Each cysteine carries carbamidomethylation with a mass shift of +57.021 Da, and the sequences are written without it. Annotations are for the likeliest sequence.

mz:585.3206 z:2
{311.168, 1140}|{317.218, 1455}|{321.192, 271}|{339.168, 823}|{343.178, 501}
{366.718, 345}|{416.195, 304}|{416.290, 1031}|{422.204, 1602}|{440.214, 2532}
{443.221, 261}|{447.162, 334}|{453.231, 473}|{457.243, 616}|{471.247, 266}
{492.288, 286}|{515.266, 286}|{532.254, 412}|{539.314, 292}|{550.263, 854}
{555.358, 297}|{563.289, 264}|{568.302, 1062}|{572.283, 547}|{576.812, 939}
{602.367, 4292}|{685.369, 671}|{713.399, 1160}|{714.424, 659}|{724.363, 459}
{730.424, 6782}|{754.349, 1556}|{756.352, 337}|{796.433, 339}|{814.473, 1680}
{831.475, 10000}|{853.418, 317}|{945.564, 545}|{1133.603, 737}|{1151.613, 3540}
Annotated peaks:
- 317.218: y3+
- 339.168: b4+
- 343.178: internal-WVG
- 416.195: internal-TQW
- 416.290: y4+
- 422.204: b5-H2O+
- 440.214: b5+
- 492.288: y9-H2O++
- 550.263: b6-H2O+
- 576.812: prec-NH3++
- 602.367: y5+
- 713.399: y6-NH3+
- 730.424: y6+
- 754.349: b7+
- 831.475: y7+
- 853.418: b8+
ID: AN[Ammonia-loss]GLTQWVGIK [70%]
Neutral mass: 1168.627 Da

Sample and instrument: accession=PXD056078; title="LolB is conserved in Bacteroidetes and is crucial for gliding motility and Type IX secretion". The sample was taken from Flavobacterium johnsoniae. Enzyme used for proteolysis: trypsin. Source instrument: timsTOF Pro.